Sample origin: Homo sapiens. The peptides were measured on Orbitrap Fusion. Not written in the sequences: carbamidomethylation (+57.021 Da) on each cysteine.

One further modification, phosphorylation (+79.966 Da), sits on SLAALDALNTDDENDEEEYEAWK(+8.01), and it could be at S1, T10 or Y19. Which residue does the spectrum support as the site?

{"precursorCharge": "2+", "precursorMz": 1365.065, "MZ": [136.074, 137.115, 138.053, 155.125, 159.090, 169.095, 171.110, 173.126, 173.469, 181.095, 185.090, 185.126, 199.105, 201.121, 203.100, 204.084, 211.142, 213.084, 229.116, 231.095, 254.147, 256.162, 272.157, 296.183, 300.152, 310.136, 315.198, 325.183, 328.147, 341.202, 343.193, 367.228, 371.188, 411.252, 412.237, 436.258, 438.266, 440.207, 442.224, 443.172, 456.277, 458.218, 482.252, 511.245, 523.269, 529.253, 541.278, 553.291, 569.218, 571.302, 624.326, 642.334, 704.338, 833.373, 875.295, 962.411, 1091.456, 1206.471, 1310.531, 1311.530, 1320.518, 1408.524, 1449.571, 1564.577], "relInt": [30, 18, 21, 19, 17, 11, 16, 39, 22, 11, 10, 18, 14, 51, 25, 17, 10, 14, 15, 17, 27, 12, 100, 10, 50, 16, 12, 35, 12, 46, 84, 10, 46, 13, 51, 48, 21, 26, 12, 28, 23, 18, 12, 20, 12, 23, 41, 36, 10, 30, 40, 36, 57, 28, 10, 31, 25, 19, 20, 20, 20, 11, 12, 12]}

The modification is assigned to T10: SLAALDALNT(+79.97)DDENDEEEYEAWK(+8.01). b_2 at 201.121, b_3 at 272.157 and b_4 at 343.193 can be matched with the modification on T10, but not with it on S1. y_5 at 704.338, y_6 at 833.373 and y_7 at 962.411 can be explained by T10 but not by Y19.

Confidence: 99%
Peak identities: y_1 at 155.13; y_2 at 341.20; y_3 at 412.24; y_4 at 541.28; y_5 at 704.34; y_6 at 833.37; y_7 at 962.41; y_8 at 1091.46; y_9 at 1206.47; y_10 at 1320.52; y_11 at 1449.57; y_12 at 1564.58; b_2 at 201.12; b_3 at 272.16; b_4 at 343.19; b_5 at 456.28; b_6 at 571.30; b_7 at 642.33; y_1-H2O at 137.12; y_4-H2O at 523.27; b_3-H2O at 254.15; b_4-H2O at 325.18; b_5-H2O at 438.27; b_6-H2O at 553.29; b_7-H2O at 624.33; a_2 at 173.13; a_4 at 315.20; internal-LA at 185.13; internal-LD at 229.12; internal-LAA at 256.16; internal-ALD at 300.15; internal-AALD at 371.19; immonium Y at 136.07; immonium W at 159.09